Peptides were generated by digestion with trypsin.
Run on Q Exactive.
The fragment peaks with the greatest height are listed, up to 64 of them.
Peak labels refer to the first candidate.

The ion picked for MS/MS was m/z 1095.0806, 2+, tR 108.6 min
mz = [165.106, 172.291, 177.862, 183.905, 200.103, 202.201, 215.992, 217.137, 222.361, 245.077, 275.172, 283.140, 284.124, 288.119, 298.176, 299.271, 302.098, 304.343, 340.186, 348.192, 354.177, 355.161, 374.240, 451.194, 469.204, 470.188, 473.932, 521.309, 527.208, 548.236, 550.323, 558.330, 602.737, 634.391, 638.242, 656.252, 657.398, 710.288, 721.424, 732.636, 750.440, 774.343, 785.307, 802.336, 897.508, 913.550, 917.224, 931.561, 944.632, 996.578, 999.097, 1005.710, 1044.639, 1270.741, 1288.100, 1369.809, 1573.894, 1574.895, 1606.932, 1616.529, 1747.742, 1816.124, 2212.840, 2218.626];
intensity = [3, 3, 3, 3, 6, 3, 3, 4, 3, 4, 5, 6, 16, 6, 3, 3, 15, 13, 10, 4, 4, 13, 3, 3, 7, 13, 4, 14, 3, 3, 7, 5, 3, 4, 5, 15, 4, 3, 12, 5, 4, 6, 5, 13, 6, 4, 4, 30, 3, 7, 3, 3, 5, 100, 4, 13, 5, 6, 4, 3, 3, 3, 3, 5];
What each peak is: 275.17 (y_2 +QK), 374.24 (y_3 +V), 521.31 (y_4 +F), 634.39 (y_5 +L), 721.42 (y_6 +S), 931.56 (y_8 +PL), 1044.64 (y_9 +L), 1270.74 (y_11 +PE), 1369.81 (y_12 +V), 1573.89 (y_14 +GF), 200.10 (b_2 +QA), 913.55 (y_8-H2O), 283.14 (b_3-H2O), 284.12 (b_3-NH3), 354.18 (b_4-H2O), 355.16 (b_4-NH3), 469.20 (b_5-H2O), 470.19 (b_5-NH3), 656.25 (b_7-NH3), 802.34 (b_8-H2O), 245.08 (int(DE)), 288.12 (int(TAD)), 298.18 (int(PLS)), 302.10 (int(DEG)), 340.19 (int(PEL)), 348.19 (int(SLF)), 550.32 (int(PELPL)), 558.33 (int(PLSLF)), 657.40 (int(PLSLFV)), 1574.90 (y_14 iso1)
Best match: QATADEGFVPELPLSLFVQK
Match probability: 99%
Explained intensity: 72%
Cleavages seen: 11 of 19
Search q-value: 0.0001
Observed mass: 2188.147 Da
Order not fixed by the main ion series: Q1-A2, T3-E6, G7-F8, P10-E11, P13-L14, Q19-K20